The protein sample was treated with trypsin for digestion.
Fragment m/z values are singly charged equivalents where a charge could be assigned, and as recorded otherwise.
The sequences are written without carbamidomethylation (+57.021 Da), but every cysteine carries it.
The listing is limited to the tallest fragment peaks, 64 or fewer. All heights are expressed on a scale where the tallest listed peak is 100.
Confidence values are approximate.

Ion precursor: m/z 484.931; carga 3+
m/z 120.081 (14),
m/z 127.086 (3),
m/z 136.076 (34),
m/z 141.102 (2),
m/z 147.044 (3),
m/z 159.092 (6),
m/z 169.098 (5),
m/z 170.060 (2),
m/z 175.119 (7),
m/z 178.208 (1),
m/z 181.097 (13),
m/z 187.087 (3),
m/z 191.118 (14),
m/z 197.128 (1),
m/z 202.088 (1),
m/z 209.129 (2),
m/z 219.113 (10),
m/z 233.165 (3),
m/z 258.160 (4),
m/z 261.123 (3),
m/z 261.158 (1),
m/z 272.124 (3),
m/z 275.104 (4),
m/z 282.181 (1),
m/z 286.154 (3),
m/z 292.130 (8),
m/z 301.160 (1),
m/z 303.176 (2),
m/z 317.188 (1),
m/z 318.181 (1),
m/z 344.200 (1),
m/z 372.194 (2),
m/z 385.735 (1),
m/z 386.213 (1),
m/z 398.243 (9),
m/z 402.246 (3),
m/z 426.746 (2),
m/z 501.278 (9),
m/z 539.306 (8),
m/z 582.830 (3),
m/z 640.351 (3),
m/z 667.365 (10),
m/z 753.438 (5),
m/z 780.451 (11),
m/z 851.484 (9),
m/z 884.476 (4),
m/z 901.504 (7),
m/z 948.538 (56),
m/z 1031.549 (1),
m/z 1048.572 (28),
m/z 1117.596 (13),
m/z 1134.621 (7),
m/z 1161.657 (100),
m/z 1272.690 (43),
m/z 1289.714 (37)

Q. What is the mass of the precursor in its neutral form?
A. 1451.771 Da, calculated as (m/z − 1.00728) × 3.

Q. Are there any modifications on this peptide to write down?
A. None.

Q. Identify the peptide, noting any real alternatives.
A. YQLFMLRPTQR
Match confidence: near certain

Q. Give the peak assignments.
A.
- y1, 175.119
- y2, 303.176
- y4, 501.278
- y6²⁺, 385.735
- y7, 901.504
- y8, 1048.572
- y9, 1161.657
- y10, 1289.714
- b2, 292.130
- y2-NH3, 286.154
- y3-H2O, 386.213
- y5-NH3, 640.351
- y6-NH3, 753.438
- y7-NH3, 884.476
- y10-NH3, 1272.690
- b2-NH3, 275.104
- b8-H2O, 1031.549
- int(LF-CO), 233.165
- int(LF), 261.158
- imm(F), 120.081
- imm(Y), 136.076

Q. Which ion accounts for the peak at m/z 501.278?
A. Assignment for m/z 501.278: y4, i.e. the last 4 residues (PTQR), charge 1+.